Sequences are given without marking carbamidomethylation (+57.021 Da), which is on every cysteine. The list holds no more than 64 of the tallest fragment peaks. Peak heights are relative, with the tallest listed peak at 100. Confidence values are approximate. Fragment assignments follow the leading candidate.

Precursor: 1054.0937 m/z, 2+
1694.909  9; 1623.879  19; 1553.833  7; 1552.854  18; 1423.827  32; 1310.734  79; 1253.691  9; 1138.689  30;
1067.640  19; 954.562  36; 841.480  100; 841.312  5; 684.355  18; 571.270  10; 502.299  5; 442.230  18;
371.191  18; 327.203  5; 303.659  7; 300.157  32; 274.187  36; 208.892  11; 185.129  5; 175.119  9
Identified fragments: y1 (175.119), y2 (274.187), y4 (502.299), y7 (841.480), y8 (954.562), y9 (1067.640), y10 (1138.689), y11 (1253.691), y12 (1310.734), y13 (1423.827), y14 (1552.854), y15 (1623.879), y16 (1694.909), b3 (300.157), b7 (684.355), AL internal (185.129), ALAA internal (327.203), DALA internal (371.191)
Rank 1: LDALAAELGDALLPLELDVR (0.99)
Monoisotopic mass: 2106.1572 Da
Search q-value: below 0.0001
Measured neutral mass: 2106.173 Da
Residues whose order the peaks leave open: L1-A3, P14-E16, L17-D18

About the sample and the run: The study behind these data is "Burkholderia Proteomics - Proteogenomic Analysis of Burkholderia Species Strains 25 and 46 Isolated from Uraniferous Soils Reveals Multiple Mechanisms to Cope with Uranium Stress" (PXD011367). The material is from Burkholderia sp. H5.7(2011). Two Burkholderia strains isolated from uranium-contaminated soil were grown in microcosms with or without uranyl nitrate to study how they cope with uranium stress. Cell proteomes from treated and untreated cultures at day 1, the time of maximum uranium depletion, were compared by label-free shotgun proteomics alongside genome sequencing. Sample details: strain: SRS-46; genome: SAMN08567954; material: cells; treatment: untreated (no uranium); dose: 0 µM uranium; time: 1 day; medium: 4 M medium with 0.04% yeast extract. Cleavage enzyme: trypsin. Source instrument: Q Exactive.